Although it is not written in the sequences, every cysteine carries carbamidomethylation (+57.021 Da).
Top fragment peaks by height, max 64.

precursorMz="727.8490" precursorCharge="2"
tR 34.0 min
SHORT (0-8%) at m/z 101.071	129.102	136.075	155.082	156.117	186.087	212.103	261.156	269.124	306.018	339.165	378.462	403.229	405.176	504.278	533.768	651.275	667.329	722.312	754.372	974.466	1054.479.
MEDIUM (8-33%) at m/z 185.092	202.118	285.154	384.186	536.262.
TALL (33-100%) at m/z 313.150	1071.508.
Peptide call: (+26.02)-TGQAPGYSYTAANK (0.85)
Mods: an acetaldehyde adduct on the N-terminus | Precursor mass error: -0.2 ppm | Share of listed intensity explained: 78% | Bond coverage: 8 of 13 | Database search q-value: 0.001 | Organism: Homo sapiens | Neutral mass: 1453.683 Da
Peak labels:
101.071 Imm-Q
129.102 y1-H2O
136.075 Imm-Y
155.082 internal PG
185.092 b2
186.087 internal GQ
261.156 y2
285.154 a3
313.150 b3
384.186 b4
403.229 y4
405.176 internal PGYS
504.278 y5
536.262 y10²⁺
754.372 y7
974.466 y9
1054.479 y10-NH3
1071.508 y10

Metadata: The biological source of the sample is Homo sapiens. Sample details: run type: fraction series; material: kidney cortex biopsy, pooled; fraction: gel slice 23. Digested with trypsin. Run on Q Exactive HF.